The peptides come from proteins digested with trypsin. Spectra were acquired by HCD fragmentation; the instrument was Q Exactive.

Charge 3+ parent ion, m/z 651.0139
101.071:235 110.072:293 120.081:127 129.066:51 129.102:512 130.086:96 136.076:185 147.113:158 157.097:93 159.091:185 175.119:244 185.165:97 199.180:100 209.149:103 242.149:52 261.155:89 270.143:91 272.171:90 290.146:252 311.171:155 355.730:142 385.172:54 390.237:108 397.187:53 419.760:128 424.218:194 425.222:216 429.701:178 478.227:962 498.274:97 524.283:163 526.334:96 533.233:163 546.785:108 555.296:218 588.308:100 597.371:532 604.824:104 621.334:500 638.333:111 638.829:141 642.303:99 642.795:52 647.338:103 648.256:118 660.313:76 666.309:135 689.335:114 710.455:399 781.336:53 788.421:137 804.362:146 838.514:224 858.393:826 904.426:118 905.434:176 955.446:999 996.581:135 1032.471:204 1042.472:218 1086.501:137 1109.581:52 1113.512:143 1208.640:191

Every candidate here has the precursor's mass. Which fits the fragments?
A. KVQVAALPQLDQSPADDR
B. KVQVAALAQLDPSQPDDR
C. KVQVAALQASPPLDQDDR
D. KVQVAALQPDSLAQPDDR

Choose C, KVQVAALQASPPLDQDDR. Matching b and y ions: 6 for A, 7 for B, 17 for C and 9 for D.

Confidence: 99%
Fragment annotation: y8 955.446; y8^2+ 478.227; y7 858.393; b6 597.371; b7 710.455; y2 290.146; y1 175.119; imm(Q) 101.071; b8 838.514; y9 1042.472; y7^2+ 429.701; y4 533.233; y10 1113.512; b7^2+ 355.730; internal PPLDQD 666.309; b10 996.581; b8^2+ 419.760; y5 648.256; b5 526.334; internal LQ 242.149